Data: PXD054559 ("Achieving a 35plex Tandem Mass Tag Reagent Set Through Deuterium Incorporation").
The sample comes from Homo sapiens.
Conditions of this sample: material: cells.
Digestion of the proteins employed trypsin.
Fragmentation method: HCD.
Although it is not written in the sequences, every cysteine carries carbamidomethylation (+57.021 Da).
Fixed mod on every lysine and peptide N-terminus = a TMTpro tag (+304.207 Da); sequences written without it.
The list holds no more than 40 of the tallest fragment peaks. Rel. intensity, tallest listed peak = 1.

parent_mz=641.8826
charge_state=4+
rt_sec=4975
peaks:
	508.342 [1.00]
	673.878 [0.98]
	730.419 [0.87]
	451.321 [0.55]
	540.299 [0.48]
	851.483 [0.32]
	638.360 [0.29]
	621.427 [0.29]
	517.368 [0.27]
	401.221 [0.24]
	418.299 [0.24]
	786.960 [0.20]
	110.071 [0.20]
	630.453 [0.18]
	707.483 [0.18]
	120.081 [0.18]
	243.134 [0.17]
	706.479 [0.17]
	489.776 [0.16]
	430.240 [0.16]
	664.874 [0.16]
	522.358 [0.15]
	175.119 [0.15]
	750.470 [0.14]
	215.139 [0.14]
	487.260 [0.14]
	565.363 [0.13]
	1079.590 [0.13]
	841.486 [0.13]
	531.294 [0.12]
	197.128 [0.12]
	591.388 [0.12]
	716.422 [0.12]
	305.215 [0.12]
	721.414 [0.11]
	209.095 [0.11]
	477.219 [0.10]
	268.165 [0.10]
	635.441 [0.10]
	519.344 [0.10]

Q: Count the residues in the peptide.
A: 18 amino acid residues.

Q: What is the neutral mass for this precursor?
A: 2563.501 Da, obtained as 4 × (m/z − 1.00728).

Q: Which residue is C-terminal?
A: Lysine (K)

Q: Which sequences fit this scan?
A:
  HSAQIHTPVAIIELELGK, probability 99%

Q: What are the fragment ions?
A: 451.32 [y1] | 508.34 [y2] | 621.43 [y3] | 750.47 [y4] | 841.49 [b5] | 489.78 [b6++] | 1079.59 [b7] | 540.30 [b7++] | 638.36 [b9++] | 673.88 [b10++] | 730.42 [b11++] | 786.96 [b12++] | 851.48 [b13++] | 531.29 [b7-H2O++] | 664.87 [b10-H2O++] | 721.41 [b11-H2O++] | 197.13 [int. PV] | 215.14 [int. IE-CO] | 243.13 [int. IE] | 268.17 [int. PVA] | 110.07 [imm H] | 305.22 [intact tag]

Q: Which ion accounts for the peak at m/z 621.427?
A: The peak at m/z 621.427 is the ion y3, which here means the last 3 residues (LGK), charge 1+.